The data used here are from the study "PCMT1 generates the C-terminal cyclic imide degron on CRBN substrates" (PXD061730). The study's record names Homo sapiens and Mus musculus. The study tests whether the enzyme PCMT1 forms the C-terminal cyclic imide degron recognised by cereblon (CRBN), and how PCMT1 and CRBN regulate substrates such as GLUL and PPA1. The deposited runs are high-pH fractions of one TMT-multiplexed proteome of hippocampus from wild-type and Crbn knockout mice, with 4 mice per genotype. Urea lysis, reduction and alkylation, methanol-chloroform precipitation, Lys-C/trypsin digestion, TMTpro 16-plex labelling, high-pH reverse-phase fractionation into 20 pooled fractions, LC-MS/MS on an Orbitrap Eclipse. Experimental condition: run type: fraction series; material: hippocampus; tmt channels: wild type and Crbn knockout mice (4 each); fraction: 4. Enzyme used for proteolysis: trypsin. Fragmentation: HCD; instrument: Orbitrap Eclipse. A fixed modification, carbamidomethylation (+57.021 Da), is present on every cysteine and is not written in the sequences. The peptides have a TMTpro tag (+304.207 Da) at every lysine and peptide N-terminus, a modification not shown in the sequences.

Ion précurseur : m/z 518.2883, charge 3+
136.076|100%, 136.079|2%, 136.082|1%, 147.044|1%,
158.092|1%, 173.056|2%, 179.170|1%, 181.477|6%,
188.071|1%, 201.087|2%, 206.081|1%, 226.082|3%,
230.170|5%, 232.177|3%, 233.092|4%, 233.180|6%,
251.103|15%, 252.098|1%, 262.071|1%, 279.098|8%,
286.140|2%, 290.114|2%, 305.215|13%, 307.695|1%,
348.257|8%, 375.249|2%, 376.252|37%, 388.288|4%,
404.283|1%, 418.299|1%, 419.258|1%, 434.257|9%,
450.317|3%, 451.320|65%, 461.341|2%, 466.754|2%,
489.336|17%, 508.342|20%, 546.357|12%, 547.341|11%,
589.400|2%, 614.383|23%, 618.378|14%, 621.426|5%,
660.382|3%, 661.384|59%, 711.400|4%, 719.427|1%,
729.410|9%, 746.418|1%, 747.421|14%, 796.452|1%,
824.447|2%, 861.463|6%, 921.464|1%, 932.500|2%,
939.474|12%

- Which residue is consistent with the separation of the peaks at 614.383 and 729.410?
  The spacing of 115.027 matches aspartate (D), whose residue mass is 115.027.

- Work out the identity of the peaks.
  136.08 is imm(Y), 173.06 is int. GD, 251.10 is int. DY-CO, 279.10 is int. DY, 286.14 is int. LGD, 305.22 is intact tag, 307.70 is y(2)^2, 348.26 is a(1), 376.25 is b(1), 451.32 is y(1), 461.34 is a(2), 489.34 is b(2), 546.36 is b(3), 614.38 is y(2), 661.38 is b(4), 711.40 is y(3)-H2O, 729.41 is y(3), 796.45 is a(5), 824.45 is b(5), 921.46 is b(6)-H2O, 939.47 is b(6)

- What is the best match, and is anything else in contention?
  ALGDYDYK
P(correct): 0.99
Other candidates: none